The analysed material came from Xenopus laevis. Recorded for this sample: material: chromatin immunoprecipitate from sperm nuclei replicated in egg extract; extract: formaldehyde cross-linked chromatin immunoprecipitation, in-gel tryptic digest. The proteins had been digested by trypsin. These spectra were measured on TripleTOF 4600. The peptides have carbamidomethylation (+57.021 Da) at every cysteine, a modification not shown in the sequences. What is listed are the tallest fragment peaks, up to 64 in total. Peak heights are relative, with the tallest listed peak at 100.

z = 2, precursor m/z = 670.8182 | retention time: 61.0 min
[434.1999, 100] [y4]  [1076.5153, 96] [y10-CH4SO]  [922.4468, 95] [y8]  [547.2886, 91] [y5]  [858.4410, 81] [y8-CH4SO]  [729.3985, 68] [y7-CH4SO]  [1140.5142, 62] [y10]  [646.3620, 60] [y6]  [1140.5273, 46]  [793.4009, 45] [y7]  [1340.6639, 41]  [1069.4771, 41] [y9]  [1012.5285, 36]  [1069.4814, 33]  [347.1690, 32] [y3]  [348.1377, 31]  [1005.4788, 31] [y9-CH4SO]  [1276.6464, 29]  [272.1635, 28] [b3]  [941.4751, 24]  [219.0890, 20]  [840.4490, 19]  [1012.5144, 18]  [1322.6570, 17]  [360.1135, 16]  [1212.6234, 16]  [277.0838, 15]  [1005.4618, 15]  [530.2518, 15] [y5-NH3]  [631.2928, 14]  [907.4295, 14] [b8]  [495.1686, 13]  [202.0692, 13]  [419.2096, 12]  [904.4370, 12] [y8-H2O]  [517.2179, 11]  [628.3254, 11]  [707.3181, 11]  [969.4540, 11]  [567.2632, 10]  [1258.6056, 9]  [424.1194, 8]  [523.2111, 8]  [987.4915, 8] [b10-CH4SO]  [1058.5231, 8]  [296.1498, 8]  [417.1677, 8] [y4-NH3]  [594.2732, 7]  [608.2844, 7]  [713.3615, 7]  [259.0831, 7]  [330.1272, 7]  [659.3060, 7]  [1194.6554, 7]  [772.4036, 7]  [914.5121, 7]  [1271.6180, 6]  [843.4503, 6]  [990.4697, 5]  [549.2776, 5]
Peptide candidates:
* SLAM[Oxidation]EM[Oxidation]VLSGDR: 99%
Mods: oxidation on M4 and oxidation on M6
Chemical formula: C53H93N15O21S2
Theoretical neutral mass: 1339.6112 Da
Mass error: +7.9 ppm
Neutral mass: 1339.622 Da